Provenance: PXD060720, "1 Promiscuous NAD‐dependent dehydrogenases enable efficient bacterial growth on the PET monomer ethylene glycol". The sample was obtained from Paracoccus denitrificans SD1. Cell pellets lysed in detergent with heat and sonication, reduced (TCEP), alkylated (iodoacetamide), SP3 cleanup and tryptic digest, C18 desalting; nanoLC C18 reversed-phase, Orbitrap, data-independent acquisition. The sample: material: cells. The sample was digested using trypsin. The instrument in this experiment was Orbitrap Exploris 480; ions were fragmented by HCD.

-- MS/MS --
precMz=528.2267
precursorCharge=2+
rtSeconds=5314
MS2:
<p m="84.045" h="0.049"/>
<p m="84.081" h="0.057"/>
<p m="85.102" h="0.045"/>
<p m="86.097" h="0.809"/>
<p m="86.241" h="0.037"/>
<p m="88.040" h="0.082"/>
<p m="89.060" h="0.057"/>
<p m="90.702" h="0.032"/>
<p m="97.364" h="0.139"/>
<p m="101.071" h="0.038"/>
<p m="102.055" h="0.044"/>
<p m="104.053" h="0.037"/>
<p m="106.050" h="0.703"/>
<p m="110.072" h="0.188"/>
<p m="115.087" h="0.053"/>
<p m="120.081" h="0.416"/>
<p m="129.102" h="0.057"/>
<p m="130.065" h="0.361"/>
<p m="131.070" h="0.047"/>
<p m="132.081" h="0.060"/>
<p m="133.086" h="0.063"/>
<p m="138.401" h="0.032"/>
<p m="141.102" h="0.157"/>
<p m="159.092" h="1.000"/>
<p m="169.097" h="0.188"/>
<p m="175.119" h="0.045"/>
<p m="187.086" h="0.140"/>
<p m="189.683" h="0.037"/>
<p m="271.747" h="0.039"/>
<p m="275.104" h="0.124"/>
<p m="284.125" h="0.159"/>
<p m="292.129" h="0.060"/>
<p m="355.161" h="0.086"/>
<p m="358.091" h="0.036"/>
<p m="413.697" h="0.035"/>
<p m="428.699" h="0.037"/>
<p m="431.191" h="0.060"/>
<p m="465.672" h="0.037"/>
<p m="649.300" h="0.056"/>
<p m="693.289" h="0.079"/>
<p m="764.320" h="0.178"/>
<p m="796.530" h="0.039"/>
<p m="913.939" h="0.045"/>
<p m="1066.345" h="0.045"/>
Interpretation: APADFFDWS
Confidence: 0.99
Explained intensity: 53%; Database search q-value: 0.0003; Measured neutral mass: 1054.439 Da
Peak annotations: 159.092 -> Imm-W, 106.050 -> y1, 120.081 -> Imm-F, 169.097 -> b2, 764.320 -> b7, 284.125 -> int. PAD, 141.102 -> a2, 355.161 -> b4, 88.040 -> y1-H2O, 693.289 -> int. PADFFD, 431.191 -> int. PADF, 292.129 -> y2, 649.300 -> b6